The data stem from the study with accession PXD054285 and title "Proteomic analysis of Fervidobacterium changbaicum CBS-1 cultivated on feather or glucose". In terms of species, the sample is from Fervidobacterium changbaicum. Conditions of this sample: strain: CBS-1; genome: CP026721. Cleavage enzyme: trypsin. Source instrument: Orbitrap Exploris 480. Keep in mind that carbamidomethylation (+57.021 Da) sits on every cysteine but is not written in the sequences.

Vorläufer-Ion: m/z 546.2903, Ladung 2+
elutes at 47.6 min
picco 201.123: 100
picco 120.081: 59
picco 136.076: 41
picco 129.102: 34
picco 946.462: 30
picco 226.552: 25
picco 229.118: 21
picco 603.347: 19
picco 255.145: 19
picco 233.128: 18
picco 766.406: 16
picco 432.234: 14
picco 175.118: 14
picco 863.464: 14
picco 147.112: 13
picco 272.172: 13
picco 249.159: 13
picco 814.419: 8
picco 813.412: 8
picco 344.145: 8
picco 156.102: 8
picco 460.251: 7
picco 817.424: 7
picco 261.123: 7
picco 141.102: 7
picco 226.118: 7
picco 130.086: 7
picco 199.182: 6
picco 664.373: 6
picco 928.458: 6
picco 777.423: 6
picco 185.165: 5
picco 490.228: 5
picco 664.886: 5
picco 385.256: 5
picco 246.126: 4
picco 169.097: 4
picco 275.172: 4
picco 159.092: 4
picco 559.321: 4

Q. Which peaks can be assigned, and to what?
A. 147.112: y(1), 275.172: y(2), 603.347: y(6), 766.406: y(7), 863.464: y(8), 432.234: y(8)²⁺, 229.118: b(2), 129.102: y(1)-H2O, 130.086: y(1)-NH3, 201.123: a(2), 233.128: PY-CO internal, 261.123: PY internal, 490.228: PYASA internal, 136.076: Y immonium

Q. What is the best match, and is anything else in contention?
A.
* DIPYASAVQK (99%)

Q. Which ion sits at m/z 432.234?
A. m/z 432.234, ion y(8)²⁺, the last 8 residues (PYASAVQK), charge 2+.

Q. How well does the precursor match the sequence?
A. Error +0.2 ppm vs. calculated m/z 546.2902.

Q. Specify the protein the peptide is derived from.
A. Sugar ABC transporter substrate-binding protein (CBS1_02555, A0ABX5QQX7), residues 58 to 67.

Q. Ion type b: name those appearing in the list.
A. b2.